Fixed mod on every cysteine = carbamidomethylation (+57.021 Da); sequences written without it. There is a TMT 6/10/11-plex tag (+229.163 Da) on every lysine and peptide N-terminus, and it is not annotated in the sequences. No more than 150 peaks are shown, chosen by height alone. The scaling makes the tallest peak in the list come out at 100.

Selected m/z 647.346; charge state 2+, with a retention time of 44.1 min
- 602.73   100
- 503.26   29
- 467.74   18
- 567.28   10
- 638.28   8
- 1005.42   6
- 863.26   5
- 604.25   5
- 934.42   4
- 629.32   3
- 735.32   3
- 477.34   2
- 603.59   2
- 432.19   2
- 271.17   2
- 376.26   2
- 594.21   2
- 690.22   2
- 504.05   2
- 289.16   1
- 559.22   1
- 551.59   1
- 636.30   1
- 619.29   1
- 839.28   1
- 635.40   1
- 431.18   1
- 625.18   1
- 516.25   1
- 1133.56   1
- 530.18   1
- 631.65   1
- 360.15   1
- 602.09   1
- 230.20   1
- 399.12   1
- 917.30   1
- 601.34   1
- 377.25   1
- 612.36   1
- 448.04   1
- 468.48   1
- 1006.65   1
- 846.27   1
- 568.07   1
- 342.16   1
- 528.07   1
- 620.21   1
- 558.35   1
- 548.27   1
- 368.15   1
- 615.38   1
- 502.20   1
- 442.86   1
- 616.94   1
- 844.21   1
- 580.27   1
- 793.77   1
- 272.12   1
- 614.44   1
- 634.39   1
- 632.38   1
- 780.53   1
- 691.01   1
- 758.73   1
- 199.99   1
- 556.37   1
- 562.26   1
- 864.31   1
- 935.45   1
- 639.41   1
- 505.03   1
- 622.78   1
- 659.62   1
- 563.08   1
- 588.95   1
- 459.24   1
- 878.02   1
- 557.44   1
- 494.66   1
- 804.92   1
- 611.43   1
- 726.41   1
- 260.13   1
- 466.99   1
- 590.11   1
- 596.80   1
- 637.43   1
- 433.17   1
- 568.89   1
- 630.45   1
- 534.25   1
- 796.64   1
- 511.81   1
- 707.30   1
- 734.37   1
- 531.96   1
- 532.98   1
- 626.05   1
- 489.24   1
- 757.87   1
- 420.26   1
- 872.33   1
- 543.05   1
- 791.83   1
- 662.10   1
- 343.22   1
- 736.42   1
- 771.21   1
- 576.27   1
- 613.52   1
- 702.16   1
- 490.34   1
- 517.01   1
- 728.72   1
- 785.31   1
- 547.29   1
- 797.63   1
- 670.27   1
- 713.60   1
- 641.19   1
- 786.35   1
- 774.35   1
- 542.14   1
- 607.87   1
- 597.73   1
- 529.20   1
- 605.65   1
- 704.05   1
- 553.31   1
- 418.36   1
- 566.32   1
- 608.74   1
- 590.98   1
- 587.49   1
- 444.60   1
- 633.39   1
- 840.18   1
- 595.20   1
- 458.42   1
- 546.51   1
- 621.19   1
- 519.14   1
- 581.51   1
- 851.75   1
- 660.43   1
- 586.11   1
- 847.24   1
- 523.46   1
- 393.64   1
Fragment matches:
| m/z | ion |
|---|---|
| 477.34 | a3 |
| 604.25 | b4 |
| 638.28 | precursor-H2O^2 |
| 735.32 | b5 |
| 736.42 | b5+i |
| 863.26 | b6 |
| 864.31 | b6+i |
| 934.42 | b7 |
| 935.45 | b7+i |
| 1005.42 | b8 |
ID: FAGVMQAAQAA (90%)
Modified residues: only the fixed ones | Formula: C54[13C]4H93N14[15N]O16S | Protein's organism: Mus musculus

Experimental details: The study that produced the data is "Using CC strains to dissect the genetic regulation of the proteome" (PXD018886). The analysed material came from Mus musculus. Conditions of this sample: material: liver; strain: Collaborative Cross inbred strains (mixed); mixed: 10 Collaborative Cross mice of both sexes plus pooled reference channel. The protease here was trypsin. Instrument: Orbitrap Fusion Lumos, CID. Fragment masses are of low resolution, good to about 0.5 m/z.